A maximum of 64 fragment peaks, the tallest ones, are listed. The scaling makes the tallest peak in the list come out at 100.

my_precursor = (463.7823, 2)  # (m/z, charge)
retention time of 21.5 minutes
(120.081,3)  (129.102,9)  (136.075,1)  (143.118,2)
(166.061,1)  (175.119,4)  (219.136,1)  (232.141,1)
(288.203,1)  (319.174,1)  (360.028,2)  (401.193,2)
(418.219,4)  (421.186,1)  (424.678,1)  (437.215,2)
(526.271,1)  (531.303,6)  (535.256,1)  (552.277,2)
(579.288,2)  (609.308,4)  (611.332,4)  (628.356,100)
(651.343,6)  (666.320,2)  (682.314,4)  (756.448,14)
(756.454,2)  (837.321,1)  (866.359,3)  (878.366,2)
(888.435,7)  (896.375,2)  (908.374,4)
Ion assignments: 143.118 a2; 175.119 y1; 232.141 y2; 401.193 y3-17; 418.219 y3; 531.303 y4; 611.332 y5-17; 628.356 y5; 756.454 y6
Assignment: GIKPLWGR
Estimated confidence: 0.99
Chemical formula: C44H71N13O9
Monoisotopic mass: 925.5498 Da
Mass error: +0.3 ppm
Share of listed intensity explained: 60%
Backbone bonds with an ion: 6 of 7
From protein: CR057 protein (CHLRE_03g172300v5, Q84X74)
Position in protein: 216-223
Species: Chlamydomonas reinhardtii
Precursor neutral mass: 925.550 Da
Residues whose order the peaks leave open: G1-I2

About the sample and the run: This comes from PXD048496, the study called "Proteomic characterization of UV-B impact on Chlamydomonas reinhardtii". Organism of origin: Chlamydomonas reinhardtii. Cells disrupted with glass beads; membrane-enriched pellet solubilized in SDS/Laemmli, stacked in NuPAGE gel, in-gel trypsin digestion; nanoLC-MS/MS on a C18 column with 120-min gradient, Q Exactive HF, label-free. Sample details: material: cells, membrane-enriched pellet; treatment: control (UV-B blocked); time: 16 h; medium: High Salt Medium. Proteolysis was carried out with trypsin. Mass spectrometer used: Q Exactive HF.